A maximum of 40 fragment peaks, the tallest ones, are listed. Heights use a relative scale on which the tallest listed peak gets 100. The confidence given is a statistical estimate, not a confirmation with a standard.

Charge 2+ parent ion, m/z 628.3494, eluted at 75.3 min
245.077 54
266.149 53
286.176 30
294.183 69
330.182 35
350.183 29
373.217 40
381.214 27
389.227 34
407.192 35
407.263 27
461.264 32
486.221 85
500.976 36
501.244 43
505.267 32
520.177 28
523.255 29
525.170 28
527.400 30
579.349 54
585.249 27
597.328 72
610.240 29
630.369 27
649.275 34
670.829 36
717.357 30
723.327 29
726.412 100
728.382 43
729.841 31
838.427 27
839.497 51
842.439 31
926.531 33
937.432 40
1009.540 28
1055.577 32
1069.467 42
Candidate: SLESLFATLFK
Conf.: 99%
Mods: none | Monoisotopic mass: 1254.6860 Da | Mass error: -1.4 ppm | Matched intensity: 25% | Backbone bonds with an ion: 7 of 10 | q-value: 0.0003 | Measured neutral mass: 1254.684 Da | Order not fixed by the main ion series: S1-L2, A7-T8, F10-K11
Fragment annotation: 294.183 -> y(2)+, 407.263 -> y(3)+, 579.349 -> y(5)+, 726.412 -> y(6)+, 839.497 -> y(7)+, 926.531 -> y(8)+, 1055.577 -> y(9)+, 286.176 -> int ATL

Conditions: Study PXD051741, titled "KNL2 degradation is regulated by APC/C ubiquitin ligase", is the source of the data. Sample origin: Arabidopsis thaliana. Conditions of this sample: extract: IgG bead affinity purification, in-gel tryptic digest. The peptides come from proteins digested with trypsin. The instrument used was maXis.